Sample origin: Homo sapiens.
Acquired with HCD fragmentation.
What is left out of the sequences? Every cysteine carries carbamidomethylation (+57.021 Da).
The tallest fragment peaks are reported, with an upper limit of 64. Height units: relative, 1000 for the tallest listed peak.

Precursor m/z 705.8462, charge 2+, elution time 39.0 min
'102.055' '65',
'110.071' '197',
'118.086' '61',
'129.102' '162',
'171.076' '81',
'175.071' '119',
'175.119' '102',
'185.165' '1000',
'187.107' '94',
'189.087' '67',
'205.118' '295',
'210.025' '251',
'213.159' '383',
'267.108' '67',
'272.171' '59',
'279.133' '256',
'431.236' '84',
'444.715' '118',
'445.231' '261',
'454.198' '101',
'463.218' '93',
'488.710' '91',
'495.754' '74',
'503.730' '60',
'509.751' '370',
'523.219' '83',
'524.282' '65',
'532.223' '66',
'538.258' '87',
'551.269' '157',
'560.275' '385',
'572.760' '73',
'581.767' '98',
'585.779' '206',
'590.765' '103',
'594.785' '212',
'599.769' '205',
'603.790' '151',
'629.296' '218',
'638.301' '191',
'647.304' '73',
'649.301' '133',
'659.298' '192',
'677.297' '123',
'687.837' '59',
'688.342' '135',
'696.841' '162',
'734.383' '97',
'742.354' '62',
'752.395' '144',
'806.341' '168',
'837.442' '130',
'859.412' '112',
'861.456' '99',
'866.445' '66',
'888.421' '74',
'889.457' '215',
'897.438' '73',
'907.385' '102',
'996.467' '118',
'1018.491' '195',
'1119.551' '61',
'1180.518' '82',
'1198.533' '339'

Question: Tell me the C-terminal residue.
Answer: V (valine).

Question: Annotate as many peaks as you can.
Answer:
  118.086 y1
  205.118 y2
  659.298 y6
  859.412 y8
  996.467 y9
  1198.533 y11
  599.769 y11^2
  649.301 y12^2
  213.159 b2
  752.395 b7
  889.457 b8
  445.231 b8^2
  1018.491 b9
  509.751 b9^2
  1119.551 b10
  560.275 b10^2
  603.790 b11^2
  647.304 b12^2
  187.107 y2-H2O
  1180.518 y11-H2O
  590.765 y11-H2O^2
  734.383 b7-H2O
  551.269 b10-H2O^2
  594.785 b11-H2O^2
  638.301 b12-H2O^2
  185.165 a2
  861.456 a8
  696.841 p-H2O^2
  171.076 int(TS-H2O)
  175.071 int(SS)
  189.087 int(TS)
  267.108 int(HE)
  102.055 immonium E
  110.071 immonium H

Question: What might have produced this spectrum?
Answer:
- LVSN(deam)HSLHETSSV [0.99]